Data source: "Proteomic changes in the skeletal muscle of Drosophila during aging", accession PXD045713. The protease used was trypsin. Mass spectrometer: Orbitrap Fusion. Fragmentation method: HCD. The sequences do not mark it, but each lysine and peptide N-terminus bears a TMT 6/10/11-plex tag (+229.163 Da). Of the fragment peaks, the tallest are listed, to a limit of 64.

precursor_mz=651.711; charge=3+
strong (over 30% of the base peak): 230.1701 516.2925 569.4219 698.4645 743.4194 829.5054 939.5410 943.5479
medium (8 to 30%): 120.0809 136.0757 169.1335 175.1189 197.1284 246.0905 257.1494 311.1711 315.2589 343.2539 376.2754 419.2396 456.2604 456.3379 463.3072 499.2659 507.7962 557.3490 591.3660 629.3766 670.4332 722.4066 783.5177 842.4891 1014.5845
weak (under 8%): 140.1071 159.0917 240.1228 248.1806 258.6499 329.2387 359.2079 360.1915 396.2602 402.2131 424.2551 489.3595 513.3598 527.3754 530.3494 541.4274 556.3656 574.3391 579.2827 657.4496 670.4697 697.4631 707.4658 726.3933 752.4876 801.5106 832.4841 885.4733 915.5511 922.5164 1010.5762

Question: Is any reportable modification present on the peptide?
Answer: No modification to report.

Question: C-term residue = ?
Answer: It is arginine (R).

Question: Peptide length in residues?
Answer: Length: 15 residues.

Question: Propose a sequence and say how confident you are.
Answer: ILLEMNAPVNIPPFR
Confidence: 0.99

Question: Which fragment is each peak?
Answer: 175.1189 (y1 +R); 419.2396 (y3 +PF); 516.2925 (y4 +P); 258.6499 (y4(2+)); 629.3766 (y5 +I); 743.4194 (y6 +N); 842.4891 (y7 +V); 939.5410 (y8 +P); 1010.5762 (y9 +A); 343.2539 (b1 +I); 456.3379 (b2 +L); 569.4219 (b3 +L); 698.4645 (b4 +E); 829.5054 (b5 +M); 943.5479 (b6 +N); 1014.5845 (b7 +A); 402.2131 (y3-17); 499.2659 (y4-17); 726.3933 (y6-17); 922.5164 (y8-17); 315.2589 (a1); 541.4274 (a3); 670.4697 (a4); 801.5106 (a5); 915.5511 (a6); 169.1335 (int. PV-28); 197.1284 (int. PV); 246.0905 (int. MN); 311.1711 (int. PVN); 424.2551 (int. PVNI); 120.0809 (imm(F)); 230.1701 (tag ion)

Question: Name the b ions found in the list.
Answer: b1, b2, b3, b4, b5, b6 and b7.

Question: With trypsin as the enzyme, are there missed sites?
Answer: It has none.

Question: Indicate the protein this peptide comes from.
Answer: Molybdenum cofactor synthesis protein cinnamon (cin, P39205), residues 221 to 235.

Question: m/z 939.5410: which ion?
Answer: At m/z 939.5410 the ion is y8, which denotes the last 8 residues (PVNIPPFR), charge 1+.